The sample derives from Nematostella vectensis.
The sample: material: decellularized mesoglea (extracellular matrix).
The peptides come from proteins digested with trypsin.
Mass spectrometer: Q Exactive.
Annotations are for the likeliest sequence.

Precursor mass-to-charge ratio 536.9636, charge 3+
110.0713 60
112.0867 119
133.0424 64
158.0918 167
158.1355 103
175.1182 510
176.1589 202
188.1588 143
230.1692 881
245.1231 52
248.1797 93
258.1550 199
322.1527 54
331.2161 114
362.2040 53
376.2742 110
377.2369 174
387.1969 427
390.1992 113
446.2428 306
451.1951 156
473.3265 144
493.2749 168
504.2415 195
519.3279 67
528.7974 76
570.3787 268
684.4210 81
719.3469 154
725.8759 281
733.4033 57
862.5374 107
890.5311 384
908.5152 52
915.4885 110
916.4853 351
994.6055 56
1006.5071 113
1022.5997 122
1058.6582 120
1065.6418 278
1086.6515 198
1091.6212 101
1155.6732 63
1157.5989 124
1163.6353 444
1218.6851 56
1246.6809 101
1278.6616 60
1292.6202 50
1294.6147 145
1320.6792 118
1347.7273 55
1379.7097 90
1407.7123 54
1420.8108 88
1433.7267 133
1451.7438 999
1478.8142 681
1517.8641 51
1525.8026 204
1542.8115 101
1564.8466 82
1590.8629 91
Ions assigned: 175.1182 -> y1, 719.3469 -> y6, 1163.6353 -> y8, 1278.6616 -> y9, 331.2161 -> b1, 446.2428 -> b2, 890.5311 -> b4, 1086.6515 -> b6, 1246.6809 -> b7, 1347.7273 -> b8, 158.0918 -> y1-NH3, 245.1231 -> y2-NH3, 862.5374 -> a4, 1058.6582 -> a6, 1218.6851 -> a7, 112.0867 -> Imm-R-NH3, 133.0424 -> Imm-C(cam), 230.1692 -> cleaved tag
First choice: [TMT6plex]-TDSK[TMT6plex]PVC[Carbamidomethyl]TSR, 0.99
PTMs: a TMT 6/10/11-plex tag on the N-terminus, a TMT 6/10/11-plex tag on K4 and carbamidomethylation on C7
Elemental formula: C61[13C]8H119N17[15N]2O22S
Matched intensity: 34%
Cleavages seen: 7 of 9
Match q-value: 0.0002
Organism: Nematostella vectensis
Measured neutral mass: 1607.869 Da